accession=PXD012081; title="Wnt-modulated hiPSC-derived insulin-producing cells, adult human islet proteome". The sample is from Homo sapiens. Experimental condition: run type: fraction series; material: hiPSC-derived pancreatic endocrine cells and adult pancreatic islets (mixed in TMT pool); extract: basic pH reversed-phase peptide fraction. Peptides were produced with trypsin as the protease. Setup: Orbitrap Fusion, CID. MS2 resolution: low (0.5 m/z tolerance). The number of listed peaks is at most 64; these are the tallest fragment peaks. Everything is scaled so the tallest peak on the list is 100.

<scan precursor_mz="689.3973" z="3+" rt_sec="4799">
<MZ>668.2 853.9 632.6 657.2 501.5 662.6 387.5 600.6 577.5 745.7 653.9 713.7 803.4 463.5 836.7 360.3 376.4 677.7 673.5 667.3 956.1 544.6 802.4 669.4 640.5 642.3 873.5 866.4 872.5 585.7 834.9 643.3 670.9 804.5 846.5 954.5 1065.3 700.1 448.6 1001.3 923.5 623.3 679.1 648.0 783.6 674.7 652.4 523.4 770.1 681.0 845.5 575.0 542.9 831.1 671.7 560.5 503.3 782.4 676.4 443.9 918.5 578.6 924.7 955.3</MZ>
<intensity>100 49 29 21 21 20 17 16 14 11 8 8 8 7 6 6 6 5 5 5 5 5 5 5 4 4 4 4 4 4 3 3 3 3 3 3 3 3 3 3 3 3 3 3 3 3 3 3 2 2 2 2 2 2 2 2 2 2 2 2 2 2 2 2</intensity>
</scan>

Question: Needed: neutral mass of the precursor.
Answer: The expression (m/z − 1.00728) × 3 evaluates to 2065.170 Da.

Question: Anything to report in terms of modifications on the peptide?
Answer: Yes, it carries a TMT 6/10/11-plex tag on the N-terminus, a TMT 6/10/11-plex tag on K1, oxidation on M6 and a TMT 6/10/11-plex tag on K12.

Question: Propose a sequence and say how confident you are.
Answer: [TMT6plex]-K[TMT6plex]ADLDM[Oxidation]DLLNSK[TMT6plex] (0.99)

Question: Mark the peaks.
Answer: 632.6 (b7^2+) | 501.5 (b5^2+) | 387.5 (b3^2+) | 577.5 (y3) | 745.7 (b9^2+ or a3) | 376.4 (y1) | 578.6 (y3 13C)

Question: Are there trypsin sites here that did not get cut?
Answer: 1 left uncut: after K1.